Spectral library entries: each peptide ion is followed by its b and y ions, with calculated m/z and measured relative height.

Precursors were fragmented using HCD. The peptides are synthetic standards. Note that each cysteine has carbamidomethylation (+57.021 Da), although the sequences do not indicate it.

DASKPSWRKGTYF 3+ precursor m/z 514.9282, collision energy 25
#1 678.857   1000 [y11^2]
#2 689.349   717 [b12^2]
#3 571.293   635 [y9^2]
#4 166.086   562 [y1]
#5 187.071   236 [b2]
#6 635.341   191 [y10^2]
#7 607.817   117 [b11^2]
#8 329.150   75 [y2]
#9 557.294   49 [b10^2]
#10 1141.579   43 [y9]
#11 714.375   41 [y12^2]
#12 274.103   38 [b3]
#13 402.198   34 [b4]
#14 528.783   28 [b9^2]
#15 615.314   22 [y5]
#16 464.735   19 [b8^2]
#17 479.251   18 [y7^2]

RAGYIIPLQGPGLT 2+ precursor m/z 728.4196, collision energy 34
#1 674.398   1000 [b6]
#2 1012.594   459 [b9]
#3 1069.615   340 [b10]
#4 387.224   268 [y4]
#5 561.314   225 [b5]
#6 884.535   224 [b8]
#7 444.245   184 [y5]
#8 1223.690   139 [b12]
#9 782.441   133 [y8]
#10 535.311   113 [b10^2]
#11 233.150   64 [y2]
#12 386.229   56 [b7^2]
#13 448.230   44 [b4]
#14 572.304   43 [y6]
#15 771.451   21 [b7]
#16 895.525   16 [y9]
#17 120.066   15 [y1]
#18 612.348   13 [b12^2]
#19 506.801   13 [b9^2]
#20 583.838   11 [b11^2]
#21 290.171   9 [y3]
#22 685.388   9 [y7]
#23 442.771   9 [b8^2]
#24 228.146   6 [b2]
#25 285.167   6 [b3]

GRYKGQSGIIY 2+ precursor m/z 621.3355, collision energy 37
#1 834.422   1000 [b8]
#2 947.506   772 [b9]
#3 690.368   427 [b6]
#4 295.165   343 [y2]
#5 417.714   335 [b8^2]
#6 182.081   333 [y1]
#7 505.288   265 [b4]
#8 474.257   250 [b9^2]
#9 562.310   218 [b5]
#10 214.130   175 [b2]
#11 777.400   141 [b7]
#12 345.688   117 [b6^2]
#13 377.193   114 [b3]
#14 389.204   63 [b7^2]
#15 281.658   40 [b5^2]
#16 1060.590   39 [b10]
#17 530.799   20 [b10^2]